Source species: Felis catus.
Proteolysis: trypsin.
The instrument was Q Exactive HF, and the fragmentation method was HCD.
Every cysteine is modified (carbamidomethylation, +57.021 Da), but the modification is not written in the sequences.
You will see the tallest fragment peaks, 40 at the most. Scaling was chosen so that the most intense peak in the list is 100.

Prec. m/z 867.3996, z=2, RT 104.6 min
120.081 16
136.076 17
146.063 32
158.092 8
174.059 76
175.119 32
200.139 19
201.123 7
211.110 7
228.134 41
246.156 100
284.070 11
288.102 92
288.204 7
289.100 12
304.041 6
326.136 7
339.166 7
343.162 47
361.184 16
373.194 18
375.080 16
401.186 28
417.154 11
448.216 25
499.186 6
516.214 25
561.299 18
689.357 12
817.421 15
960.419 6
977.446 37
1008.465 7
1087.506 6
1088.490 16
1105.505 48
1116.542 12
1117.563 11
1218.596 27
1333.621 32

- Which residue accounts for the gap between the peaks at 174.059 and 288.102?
  Observed 114.043, residue mass 114.043, matched to asparagine (N).

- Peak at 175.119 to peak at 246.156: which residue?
  Gap: 71.037 | Match: alanine (A) | Residue mass: 71.037

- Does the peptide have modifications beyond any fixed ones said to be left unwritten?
  Yes, it has acetylation on the N-terminus.

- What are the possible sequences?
  [Acetyl]-MNLDIQCQQLSDAR
Estimated probability: 0.99

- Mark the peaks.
  175.119 (y1), 246.156 (y2), 361.184 (y3), 448.216 (y4), 561.299 (y5), 689.357 (y6), 817.421 (y7), 977.446 (y8), 1105.505 (y9), 1218.596 (y10), 1333.621 (y11), 174.059 (b1), 288.102 (b2), 401.186 (b3), 516.214 (b4), 158.092 (y1-NH3), 960.419 (y8-NH3), 1087.506 (y9-H2O), 1088.490 (y9-NH3), 499.186 (b4-NH3), 146.063 (a1), 373.194 (a3), 200.139 (internal NL-CO), 201.123 (internal LS), 228.134 (internal NL), 343.162 (internal NLD), 417.154 (internal QCQ)

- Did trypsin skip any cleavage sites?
  Count: 0.

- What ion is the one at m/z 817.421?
  The peak at m/z 817.421 is assigned to y7, which represents the last 7 residues (QQLSDAR), charge 1+.